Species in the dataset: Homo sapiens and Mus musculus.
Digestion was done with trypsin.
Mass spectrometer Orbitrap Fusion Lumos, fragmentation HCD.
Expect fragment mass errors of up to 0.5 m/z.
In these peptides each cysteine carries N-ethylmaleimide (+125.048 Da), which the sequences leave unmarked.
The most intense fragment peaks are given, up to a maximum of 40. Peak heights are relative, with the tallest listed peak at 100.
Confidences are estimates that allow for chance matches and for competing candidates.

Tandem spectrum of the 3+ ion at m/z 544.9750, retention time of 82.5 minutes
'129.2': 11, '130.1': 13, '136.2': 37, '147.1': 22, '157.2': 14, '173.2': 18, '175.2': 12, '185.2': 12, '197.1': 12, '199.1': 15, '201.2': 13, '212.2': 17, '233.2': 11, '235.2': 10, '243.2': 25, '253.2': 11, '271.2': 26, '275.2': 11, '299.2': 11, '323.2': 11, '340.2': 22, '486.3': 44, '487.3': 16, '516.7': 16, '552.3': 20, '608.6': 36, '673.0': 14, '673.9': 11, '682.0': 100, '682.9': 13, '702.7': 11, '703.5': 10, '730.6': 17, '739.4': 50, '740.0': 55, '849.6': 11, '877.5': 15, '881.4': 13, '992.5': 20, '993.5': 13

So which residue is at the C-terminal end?
That is lysine (K).

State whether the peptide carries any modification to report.
Yes, the following: acetylation on the N-terminus.

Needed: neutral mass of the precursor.
1631.903 Da, found by subtracting 1.00728 from the m/z and multiplying the difference by 3.

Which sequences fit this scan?
(ac)-LDFLRPYTVPNKK
Conf.: strong

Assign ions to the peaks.
  130.1 y1-NH3
  136.2 Imm-Y
  147.1 y1
  243.2 a2
  253.2 b2-H2O
  271.2 b2
  275.2 y2
  486.3 y4
  487.3 y4 isotope
  608.6 y10^2
  682.0 y11^2
  730.6 y12-H2O^2
  739.4 y12^2
  849.6 y7

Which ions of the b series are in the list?
b2.

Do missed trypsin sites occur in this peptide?
Yes; the enzyme missed 1, after K12.